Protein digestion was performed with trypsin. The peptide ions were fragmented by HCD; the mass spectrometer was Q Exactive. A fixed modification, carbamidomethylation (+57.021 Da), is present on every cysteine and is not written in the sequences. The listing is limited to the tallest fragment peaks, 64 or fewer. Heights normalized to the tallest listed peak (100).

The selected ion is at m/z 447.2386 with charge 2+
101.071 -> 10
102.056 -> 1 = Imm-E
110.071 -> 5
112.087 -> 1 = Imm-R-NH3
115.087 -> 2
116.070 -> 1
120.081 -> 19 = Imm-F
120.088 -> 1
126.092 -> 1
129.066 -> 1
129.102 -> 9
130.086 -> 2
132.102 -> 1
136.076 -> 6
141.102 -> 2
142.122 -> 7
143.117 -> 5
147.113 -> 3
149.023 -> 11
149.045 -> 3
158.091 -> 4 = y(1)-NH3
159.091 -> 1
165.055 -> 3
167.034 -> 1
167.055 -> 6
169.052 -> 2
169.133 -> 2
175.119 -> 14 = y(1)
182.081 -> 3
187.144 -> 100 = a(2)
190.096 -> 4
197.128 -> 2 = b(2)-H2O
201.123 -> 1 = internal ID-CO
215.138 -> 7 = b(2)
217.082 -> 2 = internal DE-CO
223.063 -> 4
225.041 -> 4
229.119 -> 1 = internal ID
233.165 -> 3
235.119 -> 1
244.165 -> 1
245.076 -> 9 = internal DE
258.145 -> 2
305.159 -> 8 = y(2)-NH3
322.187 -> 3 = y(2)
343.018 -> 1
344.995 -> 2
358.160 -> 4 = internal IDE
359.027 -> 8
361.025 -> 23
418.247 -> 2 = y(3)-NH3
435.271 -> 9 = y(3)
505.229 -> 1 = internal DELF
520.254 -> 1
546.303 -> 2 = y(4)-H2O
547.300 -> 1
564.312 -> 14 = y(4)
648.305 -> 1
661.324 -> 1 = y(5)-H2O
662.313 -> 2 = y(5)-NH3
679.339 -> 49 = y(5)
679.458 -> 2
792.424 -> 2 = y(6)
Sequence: TIDELFR - 99%
Molecular formula: C40H64N10O13 | Calculated mass: 892.4654 Da | Precursor mass error: -3.1 ppm | Matched intensity: 64% | Cleavages seen: 6 of 6 | From protein: Small-subunit processome Utp12 domain-containing protein (DASC09_003240, A0AAV5QF84) | Position in protein: 440-446 | Residues the ladder does not order: none